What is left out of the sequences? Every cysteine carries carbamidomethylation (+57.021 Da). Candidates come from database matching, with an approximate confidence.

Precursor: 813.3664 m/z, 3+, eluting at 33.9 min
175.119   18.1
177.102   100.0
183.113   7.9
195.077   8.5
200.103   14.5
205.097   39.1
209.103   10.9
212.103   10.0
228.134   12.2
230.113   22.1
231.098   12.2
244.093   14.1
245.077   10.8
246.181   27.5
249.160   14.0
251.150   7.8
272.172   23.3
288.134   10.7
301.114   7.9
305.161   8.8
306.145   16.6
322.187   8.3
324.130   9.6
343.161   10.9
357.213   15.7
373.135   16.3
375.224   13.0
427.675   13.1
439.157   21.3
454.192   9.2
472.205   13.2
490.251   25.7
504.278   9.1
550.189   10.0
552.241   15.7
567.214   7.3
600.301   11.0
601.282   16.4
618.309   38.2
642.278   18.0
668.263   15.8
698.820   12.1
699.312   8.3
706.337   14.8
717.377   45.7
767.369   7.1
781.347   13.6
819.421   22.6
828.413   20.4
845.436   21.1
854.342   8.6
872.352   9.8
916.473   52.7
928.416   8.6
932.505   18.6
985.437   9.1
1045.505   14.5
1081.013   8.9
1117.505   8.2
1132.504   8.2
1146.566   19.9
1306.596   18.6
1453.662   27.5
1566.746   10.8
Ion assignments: a2 (177.10), y8 (916.47), y6 (717.38), b2 (205.10), y5 (618.31), y2 (246.18), y12 (1453.66), y4 (490.25), int(TQ) (230.11), int(DDAH) (439.16), y7 (845.44), y7-NH3 (828.41), y10 (1146.57), y11 (1306.60), b3 (306.15), y5-NH3 (601.28), int(QDE) (373.14), y3-H2O (357.21), int(AQ) (200.10), int(QD) (244.09), int(VQDE) (472.21), b8-H2O^2 (427.68), y3 (375.22), int(QV) (228.13), int(TE) (231.10), y5-H2O (600.30), int(AH) (209.10), int(VQD) (343.16), y13 (1566.75), int(DE) (245.08), b3-H2O (288.13), int(TQ-H2O) (212.10), b8 (872.35), int(DAH) (324.13), b9 (985.44), b8-H2O (854.34), int(AHI) (322.19), y19^2 (1117.51), b10 (1132.50), int(HI) (251.15)
Best hit: GFTQDDAHIFCTEAQVQDEVK (high)
PTMs: only the fixed ones | Explained intensity: 72% | Stretches of unproven order: G1-F2, Q4-H8, T12-E13, V20-K21

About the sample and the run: The sample was taken from Aliivibrio salmonicida LFI1238. Experimental condition: strain: LFI1238; medium: minimal medium with 1% beta-chitin as sole carbon source; time: mid-exponential phase. The protease here was trypsin. MS instrument: Q Exactive | fragmentation: HCD.